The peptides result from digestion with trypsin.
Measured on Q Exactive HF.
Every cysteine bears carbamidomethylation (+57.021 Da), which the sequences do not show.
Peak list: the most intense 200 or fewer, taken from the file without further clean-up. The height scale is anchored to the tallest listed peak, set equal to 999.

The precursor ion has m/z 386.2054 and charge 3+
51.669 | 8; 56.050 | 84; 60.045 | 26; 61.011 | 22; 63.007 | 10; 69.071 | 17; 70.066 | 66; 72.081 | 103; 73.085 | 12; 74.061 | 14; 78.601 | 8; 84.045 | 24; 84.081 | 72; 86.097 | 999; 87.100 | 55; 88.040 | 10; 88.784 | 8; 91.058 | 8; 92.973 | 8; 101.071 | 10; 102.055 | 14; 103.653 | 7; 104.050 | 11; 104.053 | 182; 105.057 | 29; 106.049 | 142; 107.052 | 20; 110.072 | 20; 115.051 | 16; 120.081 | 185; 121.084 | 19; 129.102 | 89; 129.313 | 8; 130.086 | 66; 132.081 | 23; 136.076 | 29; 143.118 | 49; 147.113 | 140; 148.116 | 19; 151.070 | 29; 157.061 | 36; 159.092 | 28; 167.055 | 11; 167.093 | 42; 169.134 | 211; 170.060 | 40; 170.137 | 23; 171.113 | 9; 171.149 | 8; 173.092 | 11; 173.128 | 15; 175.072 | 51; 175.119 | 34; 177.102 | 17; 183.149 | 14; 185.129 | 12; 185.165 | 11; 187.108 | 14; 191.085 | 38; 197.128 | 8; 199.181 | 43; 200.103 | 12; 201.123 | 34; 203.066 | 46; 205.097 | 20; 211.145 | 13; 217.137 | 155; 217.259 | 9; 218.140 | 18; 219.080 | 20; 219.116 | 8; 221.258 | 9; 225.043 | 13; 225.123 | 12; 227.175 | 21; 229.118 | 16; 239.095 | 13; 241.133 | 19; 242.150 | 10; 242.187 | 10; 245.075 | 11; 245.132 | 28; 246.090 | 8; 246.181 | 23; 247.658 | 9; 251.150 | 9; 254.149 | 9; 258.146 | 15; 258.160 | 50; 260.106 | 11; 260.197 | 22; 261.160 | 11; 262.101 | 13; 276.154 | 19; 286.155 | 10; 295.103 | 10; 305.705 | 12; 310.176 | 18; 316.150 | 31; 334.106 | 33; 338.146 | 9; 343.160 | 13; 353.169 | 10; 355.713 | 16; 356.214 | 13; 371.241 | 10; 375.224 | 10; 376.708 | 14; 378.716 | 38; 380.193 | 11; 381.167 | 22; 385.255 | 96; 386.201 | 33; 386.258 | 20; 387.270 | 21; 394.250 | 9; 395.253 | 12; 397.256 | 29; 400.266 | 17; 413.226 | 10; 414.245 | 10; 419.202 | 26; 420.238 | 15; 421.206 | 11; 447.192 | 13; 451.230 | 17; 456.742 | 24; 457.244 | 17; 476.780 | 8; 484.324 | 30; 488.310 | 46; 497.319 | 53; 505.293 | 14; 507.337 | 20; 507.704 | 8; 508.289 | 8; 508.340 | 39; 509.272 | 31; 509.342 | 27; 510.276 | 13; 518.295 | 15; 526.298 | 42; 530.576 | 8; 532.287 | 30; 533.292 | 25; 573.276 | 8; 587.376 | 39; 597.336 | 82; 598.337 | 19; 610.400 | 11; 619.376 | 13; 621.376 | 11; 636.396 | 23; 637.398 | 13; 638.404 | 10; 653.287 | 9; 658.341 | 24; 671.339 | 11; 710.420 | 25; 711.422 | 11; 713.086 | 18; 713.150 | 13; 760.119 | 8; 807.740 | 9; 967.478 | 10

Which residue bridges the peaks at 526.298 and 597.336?
The residue mass of alanine (A) is 71.037, which matches the gap of 71.038.

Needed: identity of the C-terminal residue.
Residue: lysine (K).

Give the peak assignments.
86.097 (imm L/I) | 104.053 (imm M) | 217.137 (a2) | 147.113 (y1) | 129.102 (y1-H2O) | 597.336 (y5) | 84.081 (imm K-NH3) | 130.086 (y1-NH3) | 87.100 (imm L/I isotope) | 175.072 (internal SD-CO) | 203.066 (internal SD) | 526.298 (y4) | 191.085 (internal MS-CO) | 201.123 (internal DL-CO) | 334.106 (internal MSD) | 509.272 (y4-NH3) | 316.150 (internal SDL) | 397.256 (y3) | 105.057 (imm M isotope) | 245.132 (b2) | 60.045 (imm S) | 710.420 (y6) | 84.045 (imm E-H2O) | 456.742 (y8++) | 260.197 (y2) | 219.080 (internal MS) | 110.072 (imm H) | 598.337 (y5 isotope) | 148.116 (y1 isotope) | 218.140 (a2 isotope) | 457.244 (y8++ isotope) | 451.230 (internal LAEH) | 355.713 (y6++) | 229.118 (internal DL) | 102.055 (imm E) | 74.061 (y1++) | 356.214 (y6++ isotope) | 510.276 (y4-NH3 isotope) | 447.192 (b4) | 185.129 (internal LA) | 380.193 (internal EHI) | 711.422 (y6 isotope) | 88.040 (imm D) | 242.187 (y2-H2O) | 413.226 (y7++) | 251.150 (internal HI) | 338.146 (internal AEH) | 508.289 (y4-H2O)

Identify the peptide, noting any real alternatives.
LMSDLAEHIK
Posterior probability: 99%